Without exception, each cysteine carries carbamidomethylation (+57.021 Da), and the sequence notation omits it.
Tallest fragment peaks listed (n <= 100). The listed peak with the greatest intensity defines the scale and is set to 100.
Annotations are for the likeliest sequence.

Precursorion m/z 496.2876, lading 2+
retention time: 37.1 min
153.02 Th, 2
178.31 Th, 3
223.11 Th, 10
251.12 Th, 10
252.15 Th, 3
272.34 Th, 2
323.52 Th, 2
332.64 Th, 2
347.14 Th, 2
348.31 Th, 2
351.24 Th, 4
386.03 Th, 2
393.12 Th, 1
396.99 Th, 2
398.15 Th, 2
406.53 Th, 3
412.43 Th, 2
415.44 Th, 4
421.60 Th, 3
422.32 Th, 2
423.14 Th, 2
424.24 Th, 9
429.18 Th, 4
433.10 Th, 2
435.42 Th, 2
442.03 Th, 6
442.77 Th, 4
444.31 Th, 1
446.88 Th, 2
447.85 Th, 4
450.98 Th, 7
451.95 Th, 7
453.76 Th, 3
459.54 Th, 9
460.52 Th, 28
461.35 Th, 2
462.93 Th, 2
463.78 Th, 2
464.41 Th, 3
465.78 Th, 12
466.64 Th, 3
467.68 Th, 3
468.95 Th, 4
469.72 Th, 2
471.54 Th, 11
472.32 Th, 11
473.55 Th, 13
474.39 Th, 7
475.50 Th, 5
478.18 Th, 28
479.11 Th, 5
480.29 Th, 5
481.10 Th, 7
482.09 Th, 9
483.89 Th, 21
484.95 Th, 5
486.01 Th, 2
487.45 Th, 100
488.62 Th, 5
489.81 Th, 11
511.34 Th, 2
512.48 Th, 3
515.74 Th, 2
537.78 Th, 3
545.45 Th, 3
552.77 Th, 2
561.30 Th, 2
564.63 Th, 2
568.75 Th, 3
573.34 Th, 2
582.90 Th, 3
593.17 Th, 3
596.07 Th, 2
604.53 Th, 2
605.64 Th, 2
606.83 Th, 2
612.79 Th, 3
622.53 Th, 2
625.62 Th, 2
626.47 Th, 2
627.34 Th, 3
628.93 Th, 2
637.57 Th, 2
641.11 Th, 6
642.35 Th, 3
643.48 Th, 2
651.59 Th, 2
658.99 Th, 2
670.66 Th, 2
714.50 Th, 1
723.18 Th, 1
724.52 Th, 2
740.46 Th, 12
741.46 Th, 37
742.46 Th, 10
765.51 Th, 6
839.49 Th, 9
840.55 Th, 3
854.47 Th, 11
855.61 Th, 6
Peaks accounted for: y2 at 252.15 | y3 at 351.24 | y4 at 480.29 | y5 at 627.34 | y6 at 741.46 | y7 at 854.47 | b2 at 251.12 | b6 at 740.46 | b7 at 839.49 | a2 at 223.11 | parent-H2O^2+ at 487.45 | y6 isotope at 742.46 | b7 isotope at 840.55 | y7 isotope at 855.61
Peptide: HINFEVVK[Label:13C(6)] (confident)
Molecular formula: C40[13C]6H72N12O12
Precursor error: +1.3 ppm
Intensity explained: 38%
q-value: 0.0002
Protein match: Protein pelota homolog (Pelo, Q80X73)
Protein positions: 196-203
Observed mass: 990.561 Da
Order taken from the database: none

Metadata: Sample origin: Mus musculus. Sample details: strain: TtT/GF; material: cultured cells; silac mix: vehicle (light) and TGFβ (heavy); fraction: fraction 13. The peptides come from proteins digested with trypsin. Recorded on LTQ Orbitrap. Expect fragment mass errors of up to 0.5 m/z.